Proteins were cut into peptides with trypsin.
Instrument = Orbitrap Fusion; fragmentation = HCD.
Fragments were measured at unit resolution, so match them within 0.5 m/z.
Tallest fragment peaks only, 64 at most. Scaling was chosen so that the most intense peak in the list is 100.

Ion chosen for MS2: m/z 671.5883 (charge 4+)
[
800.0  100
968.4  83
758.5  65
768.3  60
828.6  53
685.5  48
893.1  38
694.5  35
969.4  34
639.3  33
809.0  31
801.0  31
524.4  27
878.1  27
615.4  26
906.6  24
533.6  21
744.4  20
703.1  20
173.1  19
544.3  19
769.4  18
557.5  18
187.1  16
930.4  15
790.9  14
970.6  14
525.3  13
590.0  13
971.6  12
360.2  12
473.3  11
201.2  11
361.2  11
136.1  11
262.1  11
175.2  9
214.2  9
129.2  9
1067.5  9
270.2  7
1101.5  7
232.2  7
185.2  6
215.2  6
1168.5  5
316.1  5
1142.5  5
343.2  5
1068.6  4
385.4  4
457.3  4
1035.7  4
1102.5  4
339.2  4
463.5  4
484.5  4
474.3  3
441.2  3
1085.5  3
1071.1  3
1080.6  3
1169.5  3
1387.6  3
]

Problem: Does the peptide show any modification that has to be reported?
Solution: None.

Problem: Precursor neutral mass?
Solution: 2682.324 Da, found by subtracting 1.00728 from the m/z and multiplying the difference by 4.

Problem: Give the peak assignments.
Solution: 175.2 is y1, 262.1 is y2, 524.4 is y4, 639.3 is y5, 768.3 is y6, 441.2 is y7^2, 968.4 is y8, 1067.5 is y9, 1168.5 is y10, 828.6 is y15^2, 1142.5 is b10, 615.4 is b11^2, 1387.6 is b13, 694.5 is b13^2, 758.5 is b14^2, 809.0 is b15^2, 1080.6 is b20^2, 343.2 is y3-H2O, 685.5 is b13-H2O^2, 800.0 is b15-H2O^2, 893.1 is b17-H2O^2, 136.1 is immonium Y, 769.4 is y6 13C, 969.4 is y8 13C, 1068.6 is y9 13C, 1169.5 is y10 13C

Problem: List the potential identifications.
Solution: LLRFASTHTDSSAQTVSLEDYVSR (confident, 99%)

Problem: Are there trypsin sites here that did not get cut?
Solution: 1 missed: after R3.

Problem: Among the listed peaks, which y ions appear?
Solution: y1, y2, y4, y5, y6, y7, y8, y9, y10 and y15.

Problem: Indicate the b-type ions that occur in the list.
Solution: b10, b11, b13, b14, b15 and b20.

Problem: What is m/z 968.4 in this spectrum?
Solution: mz=968.4; ion=y8; description=the last 8 residues (SLEDYVSR), charge 1+